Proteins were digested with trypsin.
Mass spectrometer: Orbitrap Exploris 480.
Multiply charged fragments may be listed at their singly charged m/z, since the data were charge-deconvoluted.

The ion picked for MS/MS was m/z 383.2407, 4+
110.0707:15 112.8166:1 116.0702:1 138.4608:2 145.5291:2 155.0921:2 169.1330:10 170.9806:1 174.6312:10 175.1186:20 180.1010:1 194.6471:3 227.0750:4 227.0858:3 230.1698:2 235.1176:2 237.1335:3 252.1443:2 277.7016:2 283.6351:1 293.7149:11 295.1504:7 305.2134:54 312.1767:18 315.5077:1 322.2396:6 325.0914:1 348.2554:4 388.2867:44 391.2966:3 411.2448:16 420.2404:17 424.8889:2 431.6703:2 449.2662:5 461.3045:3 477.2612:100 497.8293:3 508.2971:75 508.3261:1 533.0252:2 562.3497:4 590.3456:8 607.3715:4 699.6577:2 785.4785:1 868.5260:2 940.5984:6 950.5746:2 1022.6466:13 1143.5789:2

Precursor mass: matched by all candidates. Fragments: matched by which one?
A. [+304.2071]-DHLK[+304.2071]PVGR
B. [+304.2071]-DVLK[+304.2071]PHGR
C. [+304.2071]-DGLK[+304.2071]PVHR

Answer: C

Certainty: 0.99
Assignments: 175.12 is y1 | 312.18 is y2 | 411.24 is y3 | 508.30 is y4 | 940.60 is y5 | 420.24 is b1 | 477.26 is b2 | 590.35 is b3 | 1022.65 is b4 | 295.15 is y2-NH3 | 449.27 is a2 | 562.35 is a3 | 237.13 is internal VH | 110.07 is imm. H | 305.21 is cleaved tag